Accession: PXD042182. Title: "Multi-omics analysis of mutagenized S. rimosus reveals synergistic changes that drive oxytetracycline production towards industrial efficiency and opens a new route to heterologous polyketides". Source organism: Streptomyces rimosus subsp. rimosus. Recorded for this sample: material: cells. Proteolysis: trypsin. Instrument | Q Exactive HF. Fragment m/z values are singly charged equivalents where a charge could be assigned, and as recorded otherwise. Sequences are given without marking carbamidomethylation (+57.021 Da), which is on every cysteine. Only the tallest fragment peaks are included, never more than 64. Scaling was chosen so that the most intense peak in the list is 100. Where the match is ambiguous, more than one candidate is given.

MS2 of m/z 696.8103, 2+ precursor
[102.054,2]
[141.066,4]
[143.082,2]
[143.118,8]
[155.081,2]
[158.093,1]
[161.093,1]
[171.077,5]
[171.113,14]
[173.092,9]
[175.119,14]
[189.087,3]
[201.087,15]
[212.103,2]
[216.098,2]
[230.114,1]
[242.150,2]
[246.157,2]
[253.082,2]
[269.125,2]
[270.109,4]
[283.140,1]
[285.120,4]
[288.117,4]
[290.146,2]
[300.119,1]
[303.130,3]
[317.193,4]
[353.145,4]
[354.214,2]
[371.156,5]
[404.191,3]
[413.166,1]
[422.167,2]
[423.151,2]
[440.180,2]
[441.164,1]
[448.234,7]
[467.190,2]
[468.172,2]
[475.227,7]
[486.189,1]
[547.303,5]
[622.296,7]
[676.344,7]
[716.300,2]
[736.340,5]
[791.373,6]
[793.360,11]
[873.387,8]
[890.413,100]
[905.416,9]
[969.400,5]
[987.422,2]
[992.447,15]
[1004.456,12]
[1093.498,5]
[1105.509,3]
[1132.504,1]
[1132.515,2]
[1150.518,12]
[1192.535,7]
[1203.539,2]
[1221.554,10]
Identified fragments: 175.12 [y1], 290.15 [y2], 404.19 [y3], 475.23 [y4], 622.30 [y5], 736.34 [y6], 793.36 [y7], 890.41 [y8], 1004.46 [y9], 1105.51 [y10], 1192.54 [y11], 201.09 [b2], 288.12 [b3], 158.09 [y1-NH3], 873.39 [y8-NH3], 987.42 [y9-NH3], 270.11 [b3-H2O], 371.16 [b4-H2O], 173.09 [a2], 155.08 [internal PG], 161.09 [internal ST-CO], 171.08 [internal ST-H2O], 189.09 [internal ST], 212.10 [internal NP], 216.10 [internal TN], 269.13 [internal NPG], 285.12 [internal STN-H2O], 303.13 [internal STN], 102.05 [imm E]
Interpretation: AESTNPGNFANDR, probability 99%
Modifications: none
Precursor error: -0.4 ppm
Matched intensity: 62%
Bonds covered: 11 of 12
Source protein: Stress-induced bacterial acidophilic repeat motif protein (SRIMR7_27830, A0ABY3Z6N4)